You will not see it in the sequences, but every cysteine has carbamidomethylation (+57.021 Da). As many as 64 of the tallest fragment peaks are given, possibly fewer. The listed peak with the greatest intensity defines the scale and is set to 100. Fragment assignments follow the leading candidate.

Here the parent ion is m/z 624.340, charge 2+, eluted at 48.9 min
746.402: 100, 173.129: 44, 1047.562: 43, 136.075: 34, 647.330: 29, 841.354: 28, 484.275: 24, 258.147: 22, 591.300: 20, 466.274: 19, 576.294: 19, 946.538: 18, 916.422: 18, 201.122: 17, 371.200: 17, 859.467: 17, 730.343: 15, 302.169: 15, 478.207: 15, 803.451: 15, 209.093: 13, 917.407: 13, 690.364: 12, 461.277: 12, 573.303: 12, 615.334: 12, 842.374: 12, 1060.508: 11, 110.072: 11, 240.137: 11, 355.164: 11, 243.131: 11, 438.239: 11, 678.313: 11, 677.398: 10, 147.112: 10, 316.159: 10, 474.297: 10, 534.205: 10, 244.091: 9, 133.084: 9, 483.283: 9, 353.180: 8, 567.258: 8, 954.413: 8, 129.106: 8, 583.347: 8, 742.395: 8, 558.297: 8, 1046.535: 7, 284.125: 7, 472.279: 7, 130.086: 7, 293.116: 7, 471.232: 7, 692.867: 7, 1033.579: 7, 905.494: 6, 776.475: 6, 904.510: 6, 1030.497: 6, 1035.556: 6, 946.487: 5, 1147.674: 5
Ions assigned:
* 147.112 = y1 +K
* 576.294 = y5
* 647.330 = y6 +A
* 746.402 = y7 +V
* 1047.562 = y10 +TSI
* 201.122 = b2 +SL
* 302.169 = b3 +T
* 130.086 = y1-NH3
* 258.147 = y2-NH3
* 484.275 = b5-H2O
* 583.347 = b6-H2O
* 173.129 = a2
* 615.334 = p-H2O++
Likeliest peptide: SLTSIVADSVQK
Confidence: 90%
PTMs: none
Monoisotopic mass: 1246.6769 Da
Bond coverage: 6 of 11
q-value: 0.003
Neutral mass: 1246.665 Da

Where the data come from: Experimental condition: organism: Hordeum vulgare; strain: Golden Promise; material: embryo; extract: phosphopeptide enrichment (HAMMOC, titania). Enzymatic digestion was performed using trypsin. Analysis was carried out on TripleTOF 5600.